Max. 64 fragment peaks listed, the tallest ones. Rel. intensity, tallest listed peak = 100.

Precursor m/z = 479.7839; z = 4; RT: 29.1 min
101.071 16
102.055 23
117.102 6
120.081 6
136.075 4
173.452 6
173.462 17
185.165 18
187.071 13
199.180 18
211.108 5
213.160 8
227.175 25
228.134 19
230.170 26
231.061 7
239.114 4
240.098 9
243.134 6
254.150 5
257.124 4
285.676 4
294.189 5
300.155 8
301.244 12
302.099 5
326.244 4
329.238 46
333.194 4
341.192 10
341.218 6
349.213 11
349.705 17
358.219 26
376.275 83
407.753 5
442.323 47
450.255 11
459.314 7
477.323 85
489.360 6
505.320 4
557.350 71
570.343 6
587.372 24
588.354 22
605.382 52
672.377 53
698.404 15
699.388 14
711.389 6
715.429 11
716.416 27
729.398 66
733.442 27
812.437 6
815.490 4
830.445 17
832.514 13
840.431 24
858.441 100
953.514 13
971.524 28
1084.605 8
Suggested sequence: [TMT6plex]-VLDDGELLVQQTK[TMT6plex]
Confidence: very strong, 99%
Formula: C79[13C]8H148N18[15N]2O27
Calculated monoisotopic mass: 1915.1032 Da
Bond coverage: 12 of 12
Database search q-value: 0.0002
Precursor neutral mass: 1915.106 Da
Ions assigned: 101.07 -> imm. Q, 102.06 -> imm. E, 185.17 -> LV-CO internal, 187.07 -> GE internal, 199.18 -> LL-CO internal, 213.16 -> LV internal, 227.18 -> LL internal, 228.13 -> VQ internal, 230.17 -> whole tag, 231.06 -> DD internal, 243.13 -> EL internal, 257.12 -> QQ internal, 294.19 -> y(3)-H2O^2+, 300.16 -> GEL internal, 301.24 -> a(1), 302.10 -> DGE internal, 326.24 -> LLV internal, 329.24 -> b(1), 341.22 -> LVQ internal, 358.22 -> y(4)-H2O^2+, 376.28 -> y(1), 407.75 -> y(5)-H2O^2+, 442.32 -> b(2), 459.31 -> y(2)-H2O, 477.32 -> y(2), 557.35 -> b(3), 587.37 -> y(3)-H2O, 588.35 -> y(3)-NH3, 605.38 -> y(3), 672.38 -> b(4), 711.39 -> b(5)-H2O, 715.43 -> y(4)-H2O, 716.42 -> y(4)-NH3, 729.40 -> b(5), 733.44 -> y(4), 815.49 -> y(5)-NH3, 830.45 -> a(6), 832.51 -> y(5), 840.43 -> b(6)-H2O, 858.44 -> b(6), 953.51 -> b(7)-H2O, 971.52 -> b(7), 1084.61 -> b(8)

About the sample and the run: The analysed material came from Homo sapiens. Experimental condition: material: sperm from semen; clinical group: normal. Enzyme: trypsin. Fragmentation by HCD; spectra measured on Orbitrap Fusion.